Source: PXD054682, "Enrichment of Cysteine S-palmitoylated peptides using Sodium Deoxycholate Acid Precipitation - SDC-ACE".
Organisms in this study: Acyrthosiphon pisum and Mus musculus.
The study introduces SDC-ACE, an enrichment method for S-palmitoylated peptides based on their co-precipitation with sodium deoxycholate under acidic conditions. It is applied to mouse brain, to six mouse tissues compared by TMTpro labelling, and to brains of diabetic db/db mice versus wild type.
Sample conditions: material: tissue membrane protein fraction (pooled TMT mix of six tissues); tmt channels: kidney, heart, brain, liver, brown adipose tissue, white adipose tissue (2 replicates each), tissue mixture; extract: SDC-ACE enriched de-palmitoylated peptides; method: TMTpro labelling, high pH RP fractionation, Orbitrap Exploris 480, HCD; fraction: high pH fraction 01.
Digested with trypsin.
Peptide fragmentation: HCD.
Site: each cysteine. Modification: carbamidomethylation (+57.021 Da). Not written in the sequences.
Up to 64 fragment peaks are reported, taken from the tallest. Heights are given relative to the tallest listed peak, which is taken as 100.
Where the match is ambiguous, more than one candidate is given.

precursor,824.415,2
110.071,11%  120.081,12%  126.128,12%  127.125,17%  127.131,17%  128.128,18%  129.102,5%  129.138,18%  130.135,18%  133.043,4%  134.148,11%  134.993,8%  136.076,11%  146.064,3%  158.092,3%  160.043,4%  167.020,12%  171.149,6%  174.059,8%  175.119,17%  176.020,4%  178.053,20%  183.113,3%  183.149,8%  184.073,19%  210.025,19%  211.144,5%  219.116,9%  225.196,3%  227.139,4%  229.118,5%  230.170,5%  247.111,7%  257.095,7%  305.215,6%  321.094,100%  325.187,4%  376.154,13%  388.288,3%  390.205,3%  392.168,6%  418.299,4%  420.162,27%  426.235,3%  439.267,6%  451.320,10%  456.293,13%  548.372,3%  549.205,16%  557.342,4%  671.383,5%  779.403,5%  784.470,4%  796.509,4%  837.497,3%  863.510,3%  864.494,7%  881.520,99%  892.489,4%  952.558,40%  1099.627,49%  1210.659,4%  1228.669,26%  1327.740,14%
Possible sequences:
#1 [Acetyl]-MM[Oxidation]VEFAPLNTPLAR (prob. 0.95)
Cleavages seen: 11 of 13; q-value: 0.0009; Source protein: 2-acylglycerol O-acyltransferase 1 (Mogat1, Q91ZV4); Position in protein: 1-14; Taxon: Mus musculus; Measured neutral mass: 1646.815 Da; Residues the ladder does not order: P11-A13
Assignments:
110.071,11%(n/a)  120.081,12%(imm(F))  126.128,12%(n/a)  127.125,17%(n/a)  127.131,17%(n/a)  128.128,18%(n/a)  129.102,5%(n/a)  129.138,18%(n/a)  130.135,18%(n/a)  133.043,4%(n/a)  134.148,11%(n/a)  134.993,8%(n/a)  136.076,11%(n/a)  146.064,3%(a1)  158.092,3%(y1-NH3)  160.043,4%(n/a)  167.020,12%(n/a)  171.149,6%(n/a)  174.059,8%(b1)  175.119,17%(y1)  176.020,4%(n/a)  178.053,20%(n/a)  183.113,3%(n/a)  183.149,8%(internal PL-CO)  184.073,19%(n/a)  210.025,19%(n/a)  211.144,5%(internal PL)  219.116,9%(internal M[Oxidation]V-CO)  225.196,3%(n/a)  227.139,4%(n/a)  229.118,5%(internal VE)  230.170,5%(n/a)  247.111,7%(internal M[Oxidation]V)  257.095,7%(b2-CH4SO)  305.215,6%(n/a)  321.094,100%(b2)  325.187,4%(internal PLN)  376.154,13%(internal M[Oxidation]VE)  388.288,3%(n/a)  390.205,3%(n/a)  392.168,6%(a3)  418.299,4%(n/a)  420.162,27%(b3)  426.235,3%(internal PLNT)  439.267,6%(y4-NH3)  451.320,10%(n/a)  456.293,13%(y4)  548.372,3%(n/a)  549.205,16%(b4)  557.342,4%(y5)  671.383,5%(y6)  779.403,5%(n/a)  784.470,4%(y7)  796.509,4%(n/a)  837.497,3%(n/a)  863.510,3%(y8-H2O)  864.494,7%(y8-NH3)  881.520,99%(y8)  892.489,4%(n/a)  952.558,40%(y9)  1099.627,49%(y10)  1210.659,4%(y11-H2O)  1228.669,26%(y11)  1327.740,14%(y12)